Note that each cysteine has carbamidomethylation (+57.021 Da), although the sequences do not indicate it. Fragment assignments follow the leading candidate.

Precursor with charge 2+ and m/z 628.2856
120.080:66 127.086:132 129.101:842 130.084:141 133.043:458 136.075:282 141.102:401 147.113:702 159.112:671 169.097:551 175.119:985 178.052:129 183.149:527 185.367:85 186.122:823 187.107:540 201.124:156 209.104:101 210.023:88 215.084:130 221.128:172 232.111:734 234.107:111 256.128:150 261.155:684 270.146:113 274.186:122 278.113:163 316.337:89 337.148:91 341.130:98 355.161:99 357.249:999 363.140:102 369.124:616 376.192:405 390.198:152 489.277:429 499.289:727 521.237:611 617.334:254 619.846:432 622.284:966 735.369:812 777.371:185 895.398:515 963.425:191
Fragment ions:
129.101  y1-H2O+
133.043  immonium C(cam)
147.113  y1+
159.112  a2+
169.097  b2-H2O+
187.107  b2+
256.128  b3-H2O+
261.155  y2+
390.198  y3+
521.237  y4+
622.284  y5+
735.369  y6+
895.398  y7+
Peptide matches:
1. VSSSCLTMENK (prob. 0.99)
Mods: only the fixed ones; Molecular formula: C49H86N14O20S2; Error: -1.4 ppm; Cleavages seen: 8 of 10; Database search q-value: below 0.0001; Species: Mus musculus; Order not fixed by the main ion series: V1-S2

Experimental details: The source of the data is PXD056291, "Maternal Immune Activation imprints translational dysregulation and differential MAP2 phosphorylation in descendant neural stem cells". Sample from Mus musculus. Urea lysis, DTT/IAM, trypsin bead digestion, desalting and TiO2 phosphopeptide enrichment on AssayMAP Bravo; nanoLC (90 min gradient) on Q Exactive Plus, data-dependent HCD. Sample conditions: material: neural stem cell line from fetal forebrain. Proteolysis: trypsin.